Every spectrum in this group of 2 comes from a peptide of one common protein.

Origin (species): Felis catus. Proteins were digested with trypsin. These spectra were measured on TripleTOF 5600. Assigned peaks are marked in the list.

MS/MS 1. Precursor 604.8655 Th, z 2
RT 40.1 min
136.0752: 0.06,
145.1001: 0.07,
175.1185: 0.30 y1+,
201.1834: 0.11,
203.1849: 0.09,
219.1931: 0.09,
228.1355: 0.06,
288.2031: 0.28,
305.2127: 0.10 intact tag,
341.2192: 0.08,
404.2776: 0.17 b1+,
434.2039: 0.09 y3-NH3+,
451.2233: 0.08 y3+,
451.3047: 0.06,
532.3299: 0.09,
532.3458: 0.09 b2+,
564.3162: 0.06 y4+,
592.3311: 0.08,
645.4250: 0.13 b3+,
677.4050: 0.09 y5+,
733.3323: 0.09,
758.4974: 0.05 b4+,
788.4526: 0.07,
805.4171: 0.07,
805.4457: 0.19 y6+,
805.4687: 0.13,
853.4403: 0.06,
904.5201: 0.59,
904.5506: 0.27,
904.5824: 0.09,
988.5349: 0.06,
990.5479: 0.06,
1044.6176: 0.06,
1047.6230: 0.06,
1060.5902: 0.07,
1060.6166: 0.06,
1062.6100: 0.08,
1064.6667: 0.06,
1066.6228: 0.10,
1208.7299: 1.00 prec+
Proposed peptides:
  (itraq8)-VQLIFER - secure, 98%

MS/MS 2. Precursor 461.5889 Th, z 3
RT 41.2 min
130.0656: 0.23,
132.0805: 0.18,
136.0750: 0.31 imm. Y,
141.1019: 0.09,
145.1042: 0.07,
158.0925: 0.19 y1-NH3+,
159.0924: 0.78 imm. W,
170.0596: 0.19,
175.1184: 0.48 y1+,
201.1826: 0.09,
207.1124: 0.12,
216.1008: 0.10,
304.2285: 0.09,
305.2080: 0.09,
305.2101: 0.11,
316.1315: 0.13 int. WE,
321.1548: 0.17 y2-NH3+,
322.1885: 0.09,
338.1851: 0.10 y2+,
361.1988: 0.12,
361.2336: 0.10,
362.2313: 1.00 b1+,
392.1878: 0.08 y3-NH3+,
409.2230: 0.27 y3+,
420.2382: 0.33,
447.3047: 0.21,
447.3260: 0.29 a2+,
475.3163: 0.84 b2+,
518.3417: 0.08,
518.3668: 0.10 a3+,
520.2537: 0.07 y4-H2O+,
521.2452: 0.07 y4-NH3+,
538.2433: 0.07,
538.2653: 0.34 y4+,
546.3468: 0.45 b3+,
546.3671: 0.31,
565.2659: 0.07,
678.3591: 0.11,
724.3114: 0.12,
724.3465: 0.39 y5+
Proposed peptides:
  (itraq8)-GLAIWEAYR - probable, 90%

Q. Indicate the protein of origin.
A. RRM domain-containing protein (SART3, A0ABI8A6E9).

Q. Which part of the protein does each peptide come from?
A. GLAIWEAYR (320-328), VQLIFER (425-431).

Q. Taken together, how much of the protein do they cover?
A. 16/1059 residues (2%).